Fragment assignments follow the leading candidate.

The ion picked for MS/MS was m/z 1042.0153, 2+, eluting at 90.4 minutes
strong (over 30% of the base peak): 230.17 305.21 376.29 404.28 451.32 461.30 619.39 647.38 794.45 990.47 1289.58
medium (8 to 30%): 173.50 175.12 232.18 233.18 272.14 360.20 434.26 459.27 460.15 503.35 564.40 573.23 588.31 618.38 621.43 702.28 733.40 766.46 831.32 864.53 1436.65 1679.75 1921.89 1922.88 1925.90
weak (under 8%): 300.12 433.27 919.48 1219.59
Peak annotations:
y1+ +R 175.12
y3+ +AN 360.20
y4+ +V 459.27
y5+ +E 588.31
y8+ +C[Carbamidomethyl]LE 990.47
y11+ +PSD 1289.58
y12+ +F 1436.65
y14+ +GW 1679.75
b1+ +[TMTpro]-V 404.28
b2+ +G 461.30
b3+ +W 647.38
b4+ +F 794.45
y2-NH3+ 272.14
a1+ 376.29
a3+ 619.39
a4+ 766.46
internal PSD 300.12
internal PSDC[Carbamidomethyl] 460.15
internal PSDC[Carbamidomethyl]L 573.23
internal PSDC[Carbamidomethyl]LE 702.28
tag ion 305.21
Putative IDs:
* [TMTpro]-VGWFPSDC[Carbamidomethyl]LEEVANR (confidence 99%)
Modified residues: a TMTpro tag on the N-terminus and carbamidomethylation on C8
Elemental formula: C86[13C]7H140N22[15N]2O28S
Share of listed intensity explained: 71%
Cleavages seen: 9 of 14
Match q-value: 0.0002
From protein: SH3 and multiple ankyrin repeat domains protein 1 (Shank1, Q9WV48)
Organism: Rattus norvegicus
Order not fixed by the main ion series: P5-D7, C8-E10, A13-N14
Likely also present: [TMTpro]-VVDDWANDGWGLK[TMTpro], charge 2, m/z 1042.06; its peaks: y1+ 451.32, b2+ 503.35, y2+ 564.40, b3+ 618.38, y3+ 621.43, b4+ 733.40, y5+ 864.53, b5+ 919.48, b8+ 1219.59

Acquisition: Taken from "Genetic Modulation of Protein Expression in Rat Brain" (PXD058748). Sample species: Rattus norvegicus. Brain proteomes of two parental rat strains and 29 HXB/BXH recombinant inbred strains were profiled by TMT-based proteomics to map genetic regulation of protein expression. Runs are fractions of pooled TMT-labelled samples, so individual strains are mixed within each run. Protease used: trypsin. Mass spectrometer Orbitrap Fusion, fragmentation HCD.